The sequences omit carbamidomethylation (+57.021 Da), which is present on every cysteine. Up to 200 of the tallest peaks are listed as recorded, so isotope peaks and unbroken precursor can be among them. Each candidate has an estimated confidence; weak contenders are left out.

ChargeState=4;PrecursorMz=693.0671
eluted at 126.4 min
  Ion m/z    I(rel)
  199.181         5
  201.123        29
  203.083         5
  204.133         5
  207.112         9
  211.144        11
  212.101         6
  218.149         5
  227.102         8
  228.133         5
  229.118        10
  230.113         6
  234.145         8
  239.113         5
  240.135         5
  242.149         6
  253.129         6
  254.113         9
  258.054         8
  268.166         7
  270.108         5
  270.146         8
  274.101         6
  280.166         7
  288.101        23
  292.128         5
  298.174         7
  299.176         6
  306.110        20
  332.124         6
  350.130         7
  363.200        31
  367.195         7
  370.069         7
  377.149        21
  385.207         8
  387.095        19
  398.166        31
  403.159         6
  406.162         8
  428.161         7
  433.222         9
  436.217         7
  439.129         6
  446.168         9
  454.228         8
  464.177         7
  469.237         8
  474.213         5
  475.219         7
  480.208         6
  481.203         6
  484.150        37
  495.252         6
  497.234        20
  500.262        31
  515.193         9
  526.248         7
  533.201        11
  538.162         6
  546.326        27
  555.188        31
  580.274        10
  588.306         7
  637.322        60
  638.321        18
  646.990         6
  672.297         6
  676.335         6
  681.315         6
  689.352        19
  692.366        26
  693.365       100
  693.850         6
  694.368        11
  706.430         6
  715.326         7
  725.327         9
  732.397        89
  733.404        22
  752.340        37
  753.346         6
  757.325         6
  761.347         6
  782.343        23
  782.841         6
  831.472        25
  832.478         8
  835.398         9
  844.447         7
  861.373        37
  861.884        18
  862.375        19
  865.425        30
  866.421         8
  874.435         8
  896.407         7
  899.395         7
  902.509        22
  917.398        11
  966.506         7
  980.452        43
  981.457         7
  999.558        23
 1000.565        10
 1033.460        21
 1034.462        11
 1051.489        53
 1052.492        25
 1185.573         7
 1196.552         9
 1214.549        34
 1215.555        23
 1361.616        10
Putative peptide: SSMASSPISSISADSFYADIDHHTSR
How sure: very strong, 99%
Theoretical neutral mass: 2768.2348 Da; Precursor error: +1.6 ppm; Intensity explained: 43%; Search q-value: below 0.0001; Protein match: Protein piccolo (Pclo, Q9QYX7); Species: Mus musculus; Order taken from the database: S1-M3, S6-I8, S9-I11, S12-A13, D14-S15, T24-R26
Assignments: 363.20 y3, 500.26 y4, 637.32 y5, 752.34 y6, 865.43 y7, 433.22 y7++, 980.45 y8, 1051.49 y9, 526.25 y9++, 1214.55 y10, 1361.62 y11, 681.32 y11++, 782.34 y13++, 861.37 y15++, 306.11 b3, 377.15 b4, 464.18 b5, 761.35 b8, 1196.55 y10-H2O, 672.30 y11-H2O++, 288.10 b3-H2O, 446.17 b5-H2O, 533.20 b6-H2O, 917.40 b10-H2O, 201.12 internal-IS, 203.08 internal-MA, 211.14 internal-PI, 229.12 internal-DI, 239.11 internal-HT, 274.10 internal-SAD, 280.17 internal-SPI-H2O, 298.17 internal-SPI, 385.21 internal-SSPI, 481.20 internal-DIDH, 638.32 y5 isotope, 753.35 y6 isotope, 782.84 y13++ isotope, 866.42 y7 isotope, 981.46 y8 isotope, 1052.49 y9 isotope, 1215.56 y10 isotope

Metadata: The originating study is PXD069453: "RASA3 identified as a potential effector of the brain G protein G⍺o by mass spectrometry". Species: Mus musculus. Sample conditions: material: whole brain lysate immunoprecipitate; treatment: anti-Gαo IP, GTPγS; dose: 100 µM nucleotide; extract: gel plug in-gel tryptic digest. The protease here was trypsin. Source instrument: Q Exactive Plus.